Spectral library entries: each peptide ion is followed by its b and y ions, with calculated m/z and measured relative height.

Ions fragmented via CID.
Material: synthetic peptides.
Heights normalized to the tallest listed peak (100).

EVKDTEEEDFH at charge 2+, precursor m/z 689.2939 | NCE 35
- (303.145) 51 y2
- (338.632) 1 y5^2
- (351.669) 8 b6^2
- (357.213) 2 b3
- (418.172) 14 y3
- (453.677) 5 y7^2
- (472.240) 5 b4
- (480.711) 2 b8^2
- (511.191) 3 y8^2
- (538.225) 4 b9^2
- (547.215) 18 y4
- (573.288) 6 b5
- (575.238) 98 y9^2
- (611.759) 7 b10^2
- (624.773) 100 y10^2
- (676.257) 16 y5
- (702.330) 6 b6
- (805.300) 15 y6
- (831.373) 5 b7
- (906.348) 34 y7
- (960.416) 6 b8
- (1021.375) 54 y8
- (1075.443) 40 b9
- (1149.469) 9 y9
- (1222.511) 26 b10

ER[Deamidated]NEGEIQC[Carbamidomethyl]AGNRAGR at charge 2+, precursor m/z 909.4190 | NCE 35
- (303.178) 2 y3
- (459.279) 2 y4
- (495.238) 2 y9^2
- (551.780) 17 y10^2
- (573.322) 1 y5
- (630.343) 2 y6
- (644.812) 100 y12^2
- (701.380) 2 y7
- (709.334) 18 y13^2
- (716.285) 1 b6
- (758.334) 24 b13^2
- (766.355) 96 y14^2
- (793.852) 1 b14^2
- (822.363) 5 b15^2
- (829.369) 1 b7
- (844.898) 26 y15^2
- (861.411) 6 y8
- (989.469) 4 y9
- (1102.553) 7 y10
- (1288.618) 3 y12
- (1417.660) 2 y13
- (1515.661) 4 b13
- (1531.703) 1 y14
- (1643.719) 1 b15

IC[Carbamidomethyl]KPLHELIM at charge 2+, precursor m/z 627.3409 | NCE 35
- (263.142) 6 y2
- (274.122) 14 b2
- (402.217) 2 b3
- (439.731) 8 b7^2
- (490.784) 2 y8^2
- (496.273) 50 b8^2
- (505.269) 2 y4
- (552.815) 100 b9^2
- (570.799) 12 y9^2
- (612.354) 9 b5
- (642.328) 4 y5
- (749.413) 7 b6
- (755.412) 2 y6
- (852.465) 15 y7
- (878.455) 7 b7
- (980.560) 12 y8
- (991.539) 16 b8
- (1104.623) 3 b9
- (1140.590) 1 y9

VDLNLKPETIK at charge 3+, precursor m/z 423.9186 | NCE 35
- (215.103) 9 b2
- (294.174) 3 y5^2
- (342.208) 1 b6^2
- (361.245) 1 y3
- (414.763) 5 y7^2
- (471.785) 11 y8^2
- (505.779) 1 b9^2
- (528.327) 85 y9^2
- (555.314) 1 b5
- (562.322) 4 b10^2
- (585.840) 100 y10^2
- (587.340) 26 y5

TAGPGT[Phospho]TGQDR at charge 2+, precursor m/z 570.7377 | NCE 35
- (173.092) 1 b2
- (175.119) 1 y1
- (230.114) 1 b3
- (290.146) 1 y2
- (407.658) 7 y7^2
- (418.204) 1 y3
- (456.185) 24 y8^2
- (475.226) 8 y4
- (484.695) 100 y9^2
- (520.214) 4 y10^2
- (576.274) 4 y5
- (757.288) 1 y6
- (814.309) 2 y7
- (911.362) 3 y8
- (966.356) 1 b10
- (968.383) 4 y9

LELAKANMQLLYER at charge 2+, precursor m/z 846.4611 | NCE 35
- (243.134) 4 b2
- (304.162) 4 y2
- (356.218) 12 b3
- (427.255) 10 b4
- (467.225) 21 y3
- (555.350) 7 b5
- (556.810) 2 b10^2
- (580.309) 17 y4
- (626.387) 20 b6
- (633.337) 33 y10^2
- (668.856) 30 y11^2
- (693.393) 14 y5
- (694.884) 6 b12^2
- (725.398) 74 y12^2
- (740.430) 9 b7
- (759.405) 1 b13^2
- (789.919) 7 y13^2
- (821.452) 17 y6
- (871.471) 6 b8
- (952.492) 16 y7
- (999.529) 4 b9
- (1066.535) 58 y8
- (1112.613) 7 b10
- (1137.572) 100 y9
- (1225.697) 10 b11
- (1265.667) 26 y10
- (1336.704) 10 y11
- (1388.761) 4 b12
- (1449.788) 3 y12
- (1517.803) 4 b13